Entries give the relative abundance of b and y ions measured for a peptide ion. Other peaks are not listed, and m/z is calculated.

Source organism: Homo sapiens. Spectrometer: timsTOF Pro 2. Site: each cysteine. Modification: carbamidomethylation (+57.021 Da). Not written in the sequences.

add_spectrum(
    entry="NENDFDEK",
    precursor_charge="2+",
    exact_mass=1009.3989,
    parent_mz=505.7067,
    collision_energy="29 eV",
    mz=np.array([276.16, 358.14, 391.18, 473.16, 538.25, 653.28, 735.26, 767.32, 896.36]),
    int=np.array([61, 54, 51, 43, 51, 100, 23, 89, 10]),
    ion=["y2", "b3", "y3", "b4", "y4", "y5", "b6", "y6", "y7"]
)

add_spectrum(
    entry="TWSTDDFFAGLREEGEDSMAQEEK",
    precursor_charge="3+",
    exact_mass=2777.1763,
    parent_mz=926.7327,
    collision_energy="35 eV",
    mz=np.array([288.13, 375.17, 469.20, 699.33, 706.27, 769.33, 853.34, 921.40, 963.43, 1128.46, 1151.99, 1202.52, 1246.03]),
    int=np.array([67, 61, 64, 81, 59, 66, 14, 100, 63, 17, 67, 60, 80]),
    ion=["b2", "b3", "y8 2+", "b12 2+", "b6", "y13 2+", "b7", "b16 2+", "y17 2+", "b10", "y20 2+", "y21 2+", "y22 2+"]
)

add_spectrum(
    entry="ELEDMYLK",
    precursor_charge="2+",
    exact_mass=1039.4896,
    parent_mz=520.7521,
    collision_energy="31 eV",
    mz=np.array([243.13, 260.20, 423.26, 487.20, 554.30, 618.24, 669.33, 798.37, 911.45]),
    int=np.array([18, 83, 95, 31, 42, 21, 95, 100, 9]),
    ion=["b2", "y2", "y3", "b4", "y4", "b5", "y5", "y6", "y7"]
)

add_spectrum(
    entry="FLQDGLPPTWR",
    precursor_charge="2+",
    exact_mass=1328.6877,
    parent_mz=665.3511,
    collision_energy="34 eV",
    mz=np.array([261.16, 389.22, 504.25, 559.30, 561.27, 656.35, 674.35, 769.44, 826.46, 941.48, 1069.54]),
    int=np.array([9, 34, 7, 27, 32, 100, 24, 17, 17, 13, 20]),
    ion=["b2", "b3", "b4", "y4", "b5", "y5", "b6", "y6", "y7", "y8", "y9"]
)

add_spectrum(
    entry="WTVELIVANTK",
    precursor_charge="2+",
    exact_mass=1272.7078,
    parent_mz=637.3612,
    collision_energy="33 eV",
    mz=np.array([248.16, 288.13, 362.20, 387.20, 433.24, 516.25, 532.31, 629.33, 645.39, 742.41, 758.48, 841.48, 887.52, 986.59, 1087.64]),
    int=np.array([53, 51, 59, 10, 100, 43, 95, 22, 55, 12, 89, 11, 37, 44, 44]),
    ion=["y2", "b2", "y3", "b3", "y4", "b4", "y5", "b5", "y6", "b6", "y7", "b7", "y8", "y9", "y10"]
)

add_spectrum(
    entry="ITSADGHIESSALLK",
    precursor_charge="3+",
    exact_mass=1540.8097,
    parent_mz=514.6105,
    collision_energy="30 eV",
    mz=np.array([373.28, 444.32, 462.72, 499.29, 527.80, 585.31, 618.38, 620.83, 664.35, 682.32, 714.87, 747.42, 795.40, 860.51, 997.57]),
    int=np.array([47, 13, 43, 35, 60, 91, 49, 100, 44, 12, 51, 27, 12, 12, 12]),
    ion=["y3", "y4", "b9 2+", "y9 2+", "y10 2+", "y11 2+", "y6", "y12 2+", "y13 2+", "b7", "y14 2+", "y7", "b8", "y8", "y9"]
)

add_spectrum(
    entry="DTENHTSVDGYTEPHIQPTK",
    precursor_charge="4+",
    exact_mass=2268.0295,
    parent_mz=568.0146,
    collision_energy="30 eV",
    mz=np.array([345.21, 410.74, 607.31, 723.41, 785.31, 820.47]),
    int=np.array([29, 43, 100, 33, 32, 40]),
    ion=["y3", "y7 2+", "y10 2+", "y6", "b7", "y7"]
)